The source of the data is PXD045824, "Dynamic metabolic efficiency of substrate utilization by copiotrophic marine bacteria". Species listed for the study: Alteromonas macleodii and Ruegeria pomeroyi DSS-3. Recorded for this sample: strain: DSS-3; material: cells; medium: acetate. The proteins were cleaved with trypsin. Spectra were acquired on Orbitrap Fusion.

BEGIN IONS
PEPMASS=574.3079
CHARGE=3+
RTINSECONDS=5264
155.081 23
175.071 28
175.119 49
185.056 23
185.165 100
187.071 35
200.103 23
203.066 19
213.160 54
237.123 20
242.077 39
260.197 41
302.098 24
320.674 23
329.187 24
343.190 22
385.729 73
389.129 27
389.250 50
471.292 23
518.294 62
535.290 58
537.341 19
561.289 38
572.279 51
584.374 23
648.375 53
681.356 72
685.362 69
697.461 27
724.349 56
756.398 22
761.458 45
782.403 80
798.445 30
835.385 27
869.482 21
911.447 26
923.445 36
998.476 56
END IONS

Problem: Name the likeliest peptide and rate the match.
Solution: IVATLGPASETYETIR (prob. 0.99)

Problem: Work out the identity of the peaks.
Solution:
| m/z | ion |
|---|---|
| 175.119 | y1 |
| 389.250 | y3 |
| 518.294 | y4 |
| 681.356 | y5 |
| 782.403 | y6 |
| 911.447 | y7 |
| 998.476 | y8 |
| 213.160 | b2 |
| 537.341 | b6-H2O |
| 185.165 | a2 |
Likely interfering peptide: GKRDDLIAQYADDLK [z=3] - y2 260.197, y5 561.289, b5 572.279, b6 685.362, y6 724.349, b7 798.445, b8 869.482, y8 923.445